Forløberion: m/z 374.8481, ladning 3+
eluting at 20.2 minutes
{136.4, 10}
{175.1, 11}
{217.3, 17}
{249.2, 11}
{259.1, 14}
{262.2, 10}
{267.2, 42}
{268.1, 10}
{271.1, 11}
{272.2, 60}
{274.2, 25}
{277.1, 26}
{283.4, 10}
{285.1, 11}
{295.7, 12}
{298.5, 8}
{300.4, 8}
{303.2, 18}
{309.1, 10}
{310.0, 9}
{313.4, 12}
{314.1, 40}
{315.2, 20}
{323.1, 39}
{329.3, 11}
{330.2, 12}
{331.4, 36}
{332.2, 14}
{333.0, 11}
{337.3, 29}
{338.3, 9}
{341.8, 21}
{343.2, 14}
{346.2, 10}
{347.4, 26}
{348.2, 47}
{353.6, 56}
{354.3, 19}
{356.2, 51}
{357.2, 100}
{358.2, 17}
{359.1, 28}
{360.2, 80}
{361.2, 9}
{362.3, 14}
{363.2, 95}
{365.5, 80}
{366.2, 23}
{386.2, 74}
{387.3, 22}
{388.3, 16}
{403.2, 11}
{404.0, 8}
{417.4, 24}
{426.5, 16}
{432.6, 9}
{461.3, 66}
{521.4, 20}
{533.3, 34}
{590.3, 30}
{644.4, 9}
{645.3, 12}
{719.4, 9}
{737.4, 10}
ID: M[+15.9949]TVIEM[+15.9949]NPR (firm, 99%)
Modified residues: oxidation on M1 and oxidation on M6
Molecular formula: C45H79N13O16S2
Theoretical neutral mass: 1121.5209 Da
Mass error: +1.4 ppm
Intensity explained: 31%
Backbone bonds with an ion: 6 of 8
Precursor neutral mass: 1121.522 Da
Order not fixed by the main ion series: M1-V3
Fragment assignments:
175.1  y1
272.2  y2
386.2  y3
533.3  y4
267.2  y4²⁺
348.2  b3
461.3  b4
590.3  b5
295.7  b5²⁺
426.5  b7²⁺
330.2  b3-H2O
360.2  b6-H2O²⁺
387.3  y3+i

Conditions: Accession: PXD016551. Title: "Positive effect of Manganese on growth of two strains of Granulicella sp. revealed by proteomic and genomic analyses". The sample derives from Granulicella sp. Sample conditions: strain: WH15; genome: CP042596; material: cells (cytosolic protein extract); time: day 4 of growth; medium: PSYL5 medium. Protease for the digest: trypsin. MS/MS on LTQ Orbitrap Velos, fragmentation by CID. The fragment scans are low resolution (about ±0.5 m/z).